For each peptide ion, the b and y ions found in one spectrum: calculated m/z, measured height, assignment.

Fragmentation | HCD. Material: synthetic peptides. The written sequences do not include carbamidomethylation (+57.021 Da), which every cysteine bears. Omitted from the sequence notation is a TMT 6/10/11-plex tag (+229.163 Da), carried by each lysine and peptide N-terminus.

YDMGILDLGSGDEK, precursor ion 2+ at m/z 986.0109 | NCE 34
376.276 45 (y(1))
393.234 24 (b(1))
505.318 91 (y(2))
508.260 100 (b(2))
620.345 7 (y(3))
639.301 25 (b(3))
677.367 18 (y(4))
696.322 50 (b(4))
764.399 14 (y(5))
809.406 40 (b(5))
821.420 42 (y(6))
922.491 24 (b(6))
934.504 75 (y(7))
1037.517 92 (b(7))
1049.531 31 (y(8))
1150.602 14 (b(8))
1162.615 31 (y(9))
1207.623 11 (b(9))
1294.655 3 (b(10))
1332.721 15 (y(11))
1463.761 13 (y(12))
1466.703 19 (b(12))
1578.788 8 (y(13))
1595.746 3 (b(13))

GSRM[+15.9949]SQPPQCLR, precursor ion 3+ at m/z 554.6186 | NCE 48
175.119 93 (y(1))
265.666 32 (b(3)^2)
287.192 16 (b(1))
288.203 17 (y(2))
337.176 16 (y(5)^2)
374.224 23 (b(2))
382.700 4 (b(5)^2)
385.703 15 (y(6)^2)
446.729 26 (b(6)^2)
448.234 13 (y(3))
495.255 3 (b(7)^2)
576.292 31 (y(4))
673.345 86 (y(5))
770.398 100 (y(6))
898.456 15 (y(7))
985.488 16 (y(8))

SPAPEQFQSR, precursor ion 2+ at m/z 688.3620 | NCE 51
175.119 55 (y(1))
262.151 17 (y(2))
317.202 70 (b(1))
390.210 9 (y(3))
414.255 7 (b(2))
485.292 100 (b(3))
537.278 10 (y(4))
582.345 2 (b(4))
665.337 14 (y(5))
711.387 20 (b(5))
794.379 5 (y(6))
839.446 4 (b(6))
891.432 8 (y(7))
962.469 3 (y(8))
1059.522 5 (y(9))

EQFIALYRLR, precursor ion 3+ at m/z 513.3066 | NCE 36
175.119 45 (y(1))
222.656 2 (y(3)^2)
288.203 11 (y(2))
304.187 6 (y(4)^2)
359.213 12 (b(1))
360.729 9 (y(5)^2)
396.248 9 (y(6)^2)
444.304 3 (y(3))
452.790 4 (y(7)^2)
487.271 83 (b(2))
526.324 5 (y(8)^2)
590.353 52 (y(9)^2)
607.367 18 (y(4))
625.858 24 (b(8)^2)
634.340 100 (b(3))
682.400 10 (b(9)^2)
720.452 13 (y(5))
747.424 25 (b(4))
791.489 25 (y(6))
818.461 30 (b(5))
904.573 6 (y(7))
931.545 7 (b(6))
1051.641 4 (y(8))
1094.608 2 (b(7))
1179.700 2 (y(9))

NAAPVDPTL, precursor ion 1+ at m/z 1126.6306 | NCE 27
330.202 3 (y(3))
344.213 4 (b(1))
415.250 9 (b(2))
445.229 2 (y(4))
486.287 41 (b(3))
583.340 2 (b(4))
641.350 11 (y(6))
682.409 11 (b(5))
712.388 2 (y(7))
797.435 100 (b(6))
995.536 3 (b(8))